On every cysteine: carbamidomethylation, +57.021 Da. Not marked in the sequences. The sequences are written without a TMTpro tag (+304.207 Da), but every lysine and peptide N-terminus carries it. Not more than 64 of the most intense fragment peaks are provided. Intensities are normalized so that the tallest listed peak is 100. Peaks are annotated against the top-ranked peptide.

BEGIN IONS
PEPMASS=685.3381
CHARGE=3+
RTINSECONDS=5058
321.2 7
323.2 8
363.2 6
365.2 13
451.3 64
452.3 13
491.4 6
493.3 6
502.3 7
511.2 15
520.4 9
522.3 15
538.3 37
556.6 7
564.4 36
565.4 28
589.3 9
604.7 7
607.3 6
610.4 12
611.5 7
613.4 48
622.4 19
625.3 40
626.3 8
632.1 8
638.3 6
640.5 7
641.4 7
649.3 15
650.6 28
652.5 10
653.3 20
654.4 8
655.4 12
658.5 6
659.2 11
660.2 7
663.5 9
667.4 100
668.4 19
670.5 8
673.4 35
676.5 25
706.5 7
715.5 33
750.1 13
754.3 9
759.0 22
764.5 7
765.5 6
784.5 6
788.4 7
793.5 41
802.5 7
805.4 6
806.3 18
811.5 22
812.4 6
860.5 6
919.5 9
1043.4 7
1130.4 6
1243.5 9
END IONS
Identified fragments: 451.3 [y1], 538.3 [y2], 625.3 [y3], 754.3 [y4], 811.5 [y5], 1043.4 [b6], 522.3 [b6²⁺], 1130.4 [b7], 1243.5 [b8], 622.4 [b8²⁺], 715.5 [b10²⁺], 759.0 [b11²⁺], 802.5 [b12²⁺], 520.4 [y2-H2O], 607.3 [y3-H2O], 613.4 [b8-H2O²⁺], 706.5 [b10-H2O²⁺], 750.1 [b11-H2O²⁺], 793.5 [b12-H2O²⁺], 452.3 [y1+i], 812.4 [y5+i]
Candidate: DSFDNCSLGESSK (prob. 0.99)
Modified residues: only the fixed ones
Formula: C73[13C]14H138N18[15N]4O32S
Theoretical neutral mass: 2052.9919 Da
Share of listed intensity explained: 42%
Bonds covered: 7 of 12
Observed mass: 2052.992 Da
Residues the ladder does not order: D1-C6

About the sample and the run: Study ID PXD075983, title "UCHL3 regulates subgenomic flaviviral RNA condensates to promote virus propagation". Sample species: Homo sapiens. Sample details: strain: HEK293; material: streptavidin pulldown of cell lysate; extract: biotinylated proteins (BASU proximity labelling, streptavidin enrichment); mixed conditions: ZIKV sfRNA-BoxB or control RNA motif, Zika virus or mock infection. Proteolysis: trypsin. Tandem mass spectra were obtained on Q Exactive HF by means of CID fragmentation. Expect fragment mass errors of up to 0.5 m/z.